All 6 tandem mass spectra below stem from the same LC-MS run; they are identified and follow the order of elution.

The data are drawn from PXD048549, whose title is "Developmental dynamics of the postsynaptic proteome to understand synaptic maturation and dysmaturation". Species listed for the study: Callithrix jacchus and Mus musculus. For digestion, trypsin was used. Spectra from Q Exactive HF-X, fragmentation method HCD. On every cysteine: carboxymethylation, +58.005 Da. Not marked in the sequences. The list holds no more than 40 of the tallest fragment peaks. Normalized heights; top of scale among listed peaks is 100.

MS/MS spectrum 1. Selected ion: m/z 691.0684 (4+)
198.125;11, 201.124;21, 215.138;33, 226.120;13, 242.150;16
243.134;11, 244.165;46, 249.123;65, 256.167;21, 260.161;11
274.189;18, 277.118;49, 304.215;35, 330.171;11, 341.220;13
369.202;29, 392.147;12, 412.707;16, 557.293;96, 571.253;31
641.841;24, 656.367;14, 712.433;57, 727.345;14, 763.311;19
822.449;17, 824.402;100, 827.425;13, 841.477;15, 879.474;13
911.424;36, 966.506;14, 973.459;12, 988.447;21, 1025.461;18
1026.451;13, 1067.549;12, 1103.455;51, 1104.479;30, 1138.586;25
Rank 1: TITSAHSSSTSTSLESDSASPGVSDHGR (0.90)
Peaks accounted for:
198.125;11 <unassigned>, 201.124;21 <unassigned>, 215.138;33 <b2+>, 226.120;13 <unassigned>, 242.150;16 <unassigned>
243.134;11 <unassigned>, 244.165;46 <unassigned>, 249.123;65 <unassigned>, 256.167;21 <unassigned>, 260.161;11 <unassigned>
274.189;18 <unassigned>, 277.118;49 <unassigned>, 304.215;35 <unassigned>, 330.171;11 <unassigned>, 341.220;13 <unassigned>
369.202;29 <y3+>, 392.147;12 <unassigned>, 412.707;16 <y8++>, 557.293;96 <unassigned>, 571.253;31 <y5+>
641.841;24 <unassigned>, 656.367;14 <unassigned>, 712.433;57 <unassigned>, 727.345;14 <y7+>, 763.311;19 <unassigned>
822.449;17 <unassigned>, 824.402;100 <y8+>, 827.425;13 <unassigned>, 841.477;15 <unassigned>, 879.474;13 <unassigned>
911.424;36 <y9+>, 966.506;14 <unassigned>, 973.459;12 <b10+>, 988.447;21 <unassigned>, 1025.461;18 <unassigned>
1026.451;13 <unassigned>, 1067.549;12 <unassigned>, 1103.455;51 <unassigned>, 1104.479;30 <unassigned>, 1138.586;25 <unassigned>

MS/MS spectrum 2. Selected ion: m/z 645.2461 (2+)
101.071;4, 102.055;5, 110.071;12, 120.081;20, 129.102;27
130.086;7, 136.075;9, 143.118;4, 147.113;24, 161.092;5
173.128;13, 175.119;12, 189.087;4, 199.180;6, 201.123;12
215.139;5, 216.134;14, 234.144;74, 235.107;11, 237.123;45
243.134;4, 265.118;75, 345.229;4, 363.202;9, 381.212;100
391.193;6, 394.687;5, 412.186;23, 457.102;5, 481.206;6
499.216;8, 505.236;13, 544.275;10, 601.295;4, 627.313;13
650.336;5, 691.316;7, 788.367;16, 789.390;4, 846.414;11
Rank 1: [Gln->pyro-Glu]-QCDNPWNTDR (0.90)
Peaks accounted for:
101.071;4 <imm Q>, 102.055;5 <unassigned>, 110.071;12 <unassigned>, 120.081;20 <unassigned>, 129.102;27 <unassigned>
130.086;7 <unassigned>, 136.075;9 <unassigned>, 143.118;4 <unassigned>, 147.113;24 <unassigned>, 161.092;5 <unassigned>
173.128;13 <unassigned>, 175.119;12 <y1+>, 189.087;4 <unassigned>, 199.180;6 <unassigned>, 201.123;12 <unassigned>
215.139;5 <unassigned>, 216.134;14 <unassigned>, 234.144;74 <unassigned>, 235.107;11 <unassigned>, 237.123;45 <unassigned>
243.134;4 <unassigned>, 265.118;75 <unassigned>, 345.229;4 <unassigned>, 363.202;9 <unassigned>, 381.212;100 <unassigned>
391.193;6 <y3+>, 394.687;5 <y6++>, 412.186;23 <unassigned>, 457.102;5 <unassigned>, 481.206;6 <unassigned>
499.216;8 <unassigned>, 505.236;13 <y4+>, 544.275;10 <unassigned>, 601.295;4 <unassigned>, 627.313;13 <unassigned>
650.336;5 <unassigned>, 691.316;7 <y5+>, 788.367;16 <y6+>, 789.390;4 <unassigned>, 846.414;11 <unassigned>

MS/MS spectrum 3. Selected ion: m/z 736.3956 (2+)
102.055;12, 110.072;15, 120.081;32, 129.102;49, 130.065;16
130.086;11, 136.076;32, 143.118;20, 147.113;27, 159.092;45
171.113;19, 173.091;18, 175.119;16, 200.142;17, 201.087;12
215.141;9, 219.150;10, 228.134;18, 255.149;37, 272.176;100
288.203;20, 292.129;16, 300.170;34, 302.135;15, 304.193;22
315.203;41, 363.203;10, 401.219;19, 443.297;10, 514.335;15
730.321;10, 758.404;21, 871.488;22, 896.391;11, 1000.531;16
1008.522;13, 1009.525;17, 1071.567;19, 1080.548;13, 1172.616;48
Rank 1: WLTAEIEDAKPAK (0.99)
Peaks accounted for:
102.055;12 <imm E>, 110.072;15 <unassigned>, 120.081;32 <unassigned>, 129.102;49 <y1-H2O+>, 130.065;16 <unassigned>
130.086;11 <y1-NH3+>, 136.076;32 <unassigned>, 143.118;20 <unassigned>, 147.113;27 <y1+>, 159.092;45 <imm W>
171.113;19 <unassigned>, 173.091;18 <TA internal>, 175.119;16 <unassigned>, 200.142;17 <unassigned>, 201.087;12 <AE internal>
215.141;9 <LT internal>, 219.150;10 <unassigned>, 228.134;18 <unassigned>, 255.149;37 <unassigned>, 272.176;100 <a2+>
288.203;20 <unassigned>, 292.129;16 <unassigned>, 300.170;34 <b2+>, 302.135;15 <TAE internal>, 304.193;22 <unassigned>
315.203;41 <y3+>, 363.203;10 <unassigned>, 401.219;19 <b3+>, 443.297;10 <y4+>, 514.335;15 <y5+>
730.321;10 <unassigned>, 758.404;21 <y7+>, 871.488;22 <y8+>, 896.391;11 <unassigned>, 1000.531;16 <y9+>
1008.522;13 <unassigned>, 1009.525;17 <unassigned>, 1071.567;19 <y10+>, 1080.548;13 <unassigned>, 1172.616;48 <y11+>

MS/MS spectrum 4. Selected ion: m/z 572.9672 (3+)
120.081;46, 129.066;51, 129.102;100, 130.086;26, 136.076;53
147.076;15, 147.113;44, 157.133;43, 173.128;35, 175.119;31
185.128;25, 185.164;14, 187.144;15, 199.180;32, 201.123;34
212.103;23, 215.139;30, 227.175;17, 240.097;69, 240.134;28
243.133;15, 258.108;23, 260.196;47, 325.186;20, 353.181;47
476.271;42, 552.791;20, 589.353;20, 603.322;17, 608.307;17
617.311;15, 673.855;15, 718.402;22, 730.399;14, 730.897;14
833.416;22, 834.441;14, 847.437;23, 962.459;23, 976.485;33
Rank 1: EQLLEKEEEISELK (0.99)
Peaks accounted for:
120.081;46 <unassigned>, 129.066;51 <unassigned>, 129.102;100 <y1-H2O+>, 130.086;26 <y1-NH3+>, 136.076;53 <unassigned>
147.076;15 <unassigned>, 147.113;44 <y1+>, 157.133;43 <unassigned>, 173.128;35 <unassigned>, 175.119;31 <unassigned>
185.128;25 <unassigned>, 185.164;14 <unassigned>, 187.144;15 <unassigned>, 199.180;32 <unassigned>, 201.123;34 <unassigned>
212.103;23 <unassigned>, 215.139;30 <unassigned>, 227.175;17 <unassigned>, 240.097;69 <b2-H2O+>, 240.134;28 <unassigned>
243.133;15 <unassigned>, 258.108;23 <b2+>, 260.196;47 <y2+>, 325.186;20 <unassigned>, 353.181;47 <b3-H2O+>
476.271;42 <y4+>, 552.791;20 <y9++>, 589.353;20 <y5+>, 603.322;17 <unassigned>, 608.307;17 <y10-H2O++>
617.311;15 <y10++>, 673.855;15 <y11++>, 718.402;22 <y6+>, 730.399;14 <y12++>, 730.897;14 <y12++ isotope>
833.416;22 <unassigned>, 834.441;14 <unassigned>, 847.437;23 <y7+>, 962.459;23 <unassigned>, 976.485;33 <y8+>

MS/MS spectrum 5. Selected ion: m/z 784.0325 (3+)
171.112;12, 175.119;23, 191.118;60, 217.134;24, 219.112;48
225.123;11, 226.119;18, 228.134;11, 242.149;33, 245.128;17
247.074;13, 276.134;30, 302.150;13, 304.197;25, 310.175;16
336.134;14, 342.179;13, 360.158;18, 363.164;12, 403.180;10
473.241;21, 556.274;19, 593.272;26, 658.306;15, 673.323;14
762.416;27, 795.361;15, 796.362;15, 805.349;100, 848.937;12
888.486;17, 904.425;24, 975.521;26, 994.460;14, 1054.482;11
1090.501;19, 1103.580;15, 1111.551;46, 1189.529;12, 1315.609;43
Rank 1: AFGSPFGLEEPQWVPDKECR (0.99)
Peaks accounted for:
171.112;12 <GL internal>, 175.119;23 <y1+>, 191.118;60 <a2+>, 217.134;24 <PF-CO internal>, 219.112;48 <b2+>
225.123;11 <unassigned>, 226.119;18 <PQ internal>, 228.134;11 <unassigned>, 242.149;33 <unassigned>, 245.128;17 <PF internal>
247.074;13 <unassigned>, 276.134;30 <b3+>, 302.150;13 <PFG internal>, 304.197;25 <unassigned>, 310.175;16 <unassigned>
336.134;14 <y2+>, 342.179;13 <unassigned>, 360.158;18 <unassigned>, 363.164;12 <b4+>, 403.180;10 <y6++>
473.241;21 <unassigned>, 556.274;19 <unassigned>, 593.272;26 <y4+>, 658.306;15 <y10++>, 673.323;14 <PFGLEE internal>
762.416;27 <unassigned>, 795.361;15 <unassigned>, 796.362;15 <unassigned>, 805.349;100 <y6+>, 848.937;12 <unassigned>
888.486;17 <unassigned>, 904.425;24 <y7+>, 975.521;26 <unassigned>, 994.460;14 <y16++>, 1054.482;11 <unassigned>
1090.501;19 <y8+>, 1103.580;15 <unassigned>, 1111.551;46 <unassigned>, 1189.529;12 <unassigned>, 1315.609;43 <y10+>

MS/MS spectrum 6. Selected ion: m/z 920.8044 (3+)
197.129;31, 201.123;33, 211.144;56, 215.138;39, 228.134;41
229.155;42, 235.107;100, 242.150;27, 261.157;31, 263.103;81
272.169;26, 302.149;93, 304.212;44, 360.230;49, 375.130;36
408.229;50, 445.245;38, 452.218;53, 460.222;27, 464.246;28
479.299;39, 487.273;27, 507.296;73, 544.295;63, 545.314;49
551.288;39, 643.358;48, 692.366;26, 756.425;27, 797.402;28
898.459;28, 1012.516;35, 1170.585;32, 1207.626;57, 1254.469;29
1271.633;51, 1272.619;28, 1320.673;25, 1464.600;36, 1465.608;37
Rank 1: VCNILTTLQNAFITSANTFVVGM[Oxidation]TK (0.90)
Peaks accounted for:
197.129;31 <unassigned>, 201.123;33 <unassigned>, 211.144;56 <unassigned>, 215.138;39 <unassigned>, 228.134;41 <unassigned>
229.155;42 <unassigned>, 235.107;100 <unassigned>, 242.150;27 <unassigned>, 261.157;31 <unassigned>, 263.103;81 <unassigned>
272.169;26 <unassigned>, 302.149;93 <unassigned>, 304.212;44 <unassigned>, 360.230;49 <unassigned>, 375.130;36 <b3+>
408.229;50 <unassigned>, 445.245;38 <unassigned>, 452.218;53 <y4+>, 460.222;27 <unassigned>, 464.246;28 <unassigned>
479.299;39 <unassigned>, 487.273;27 <unassigned>, 507.296;73 <unassigned>, 544.295;63 <unassigned>, 545.314;49 <unassigned>
551.288;39 <y5+>, 643.358;48 <unassigned>, 692.366;26 <unassigned>, 756.425;27 <unassigned>, 797.402;28 <unassigned>
898.459;28 <unassigned>, 1012.516;35 <y9+>, 1170.585;32 <y11+>, 1207.626;57 <unassigned>, 1254.469;29 <unassigned>
1271.633;51 <y12+>, 1272.619;28 <unassigned>, 1320.673;25 <unassigned>, 1464.600;36 <unassigned>, 1465.608;37 <unassigned>